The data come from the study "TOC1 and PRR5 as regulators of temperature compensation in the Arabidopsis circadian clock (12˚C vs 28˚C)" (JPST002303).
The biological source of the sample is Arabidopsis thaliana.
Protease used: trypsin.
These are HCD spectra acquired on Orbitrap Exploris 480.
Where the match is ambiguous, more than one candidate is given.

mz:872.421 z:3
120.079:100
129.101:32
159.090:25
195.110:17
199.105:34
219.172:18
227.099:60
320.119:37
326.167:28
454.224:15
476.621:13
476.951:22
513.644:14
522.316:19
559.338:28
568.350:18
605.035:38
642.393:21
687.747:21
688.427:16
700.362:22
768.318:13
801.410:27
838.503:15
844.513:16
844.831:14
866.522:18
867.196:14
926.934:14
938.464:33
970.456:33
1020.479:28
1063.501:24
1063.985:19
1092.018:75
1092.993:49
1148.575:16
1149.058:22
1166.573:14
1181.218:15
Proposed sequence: DGFLGSVSGLGREEDTVKEMFGER
Estimated confidence: tentative
Other possibilities: n/a
Peak identities: 120.079 -> imm F; 320.119 -> b3; 768.318 -> y6; 926.934 -> y16++; 970.456 -> y17++; 1063.501 -> y19++; 1092.018 -> y20++; 1148.575 -> y21++